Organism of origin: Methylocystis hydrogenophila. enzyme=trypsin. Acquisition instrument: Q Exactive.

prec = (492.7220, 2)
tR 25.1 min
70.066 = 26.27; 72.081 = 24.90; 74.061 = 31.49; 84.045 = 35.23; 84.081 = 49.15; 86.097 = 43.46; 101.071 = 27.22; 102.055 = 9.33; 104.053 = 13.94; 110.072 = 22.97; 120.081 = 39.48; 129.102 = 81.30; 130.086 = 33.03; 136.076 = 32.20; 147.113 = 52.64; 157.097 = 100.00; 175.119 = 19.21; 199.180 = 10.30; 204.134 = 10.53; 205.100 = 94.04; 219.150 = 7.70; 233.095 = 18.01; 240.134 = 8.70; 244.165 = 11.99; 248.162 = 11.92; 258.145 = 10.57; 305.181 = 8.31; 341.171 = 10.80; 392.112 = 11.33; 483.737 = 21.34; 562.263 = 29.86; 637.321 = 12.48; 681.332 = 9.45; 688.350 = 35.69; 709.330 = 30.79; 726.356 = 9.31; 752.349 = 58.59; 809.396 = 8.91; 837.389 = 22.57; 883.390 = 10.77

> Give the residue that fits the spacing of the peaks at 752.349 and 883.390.
Taking the difference yields 131.041, in agreement with methionine (M), residue mass 131.040.

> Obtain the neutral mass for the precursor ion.
In daltons, 983.429, from (m/z − 1.00728) × 2.

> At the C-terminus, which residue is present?
Lysine, K.

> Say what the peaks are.
| m/z | ion |
|---|---|
| 74.06 | a1+ |
| 84.05 | Imm-E-H2O |
| 84.08 | Imm-K-NH3 |
| 86.10 | Imm-L/I |
| 102.06 | Imm-E |
| 104.05 | Imm-M |
| 129.10 | y1-H2O+ |
| 130.09 | y1-NH3+ |
| 147.11 | y1+ |
| 205.10 | a2+ |
| 233.10 | b2+ |
| 248.16 | y2+ |
| 392.11 | int. DEM[Oxidation] |
| 637.32 | y5+ |
| 688.35 | y6-CH4SO+ |
| 752.35 | y6+ |
| 883.39 | y7+ |

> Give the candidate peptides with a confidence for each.
1. TMDEM[Oxidation]LTK - firm, 99%

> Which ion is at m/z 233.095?
m/z 233.095 is b2+: the first 2 residues (TM), charge 1+.

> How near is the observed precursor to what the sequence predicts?
With a calculated m/z of 492.7225, the error comes to -0.9 ppm.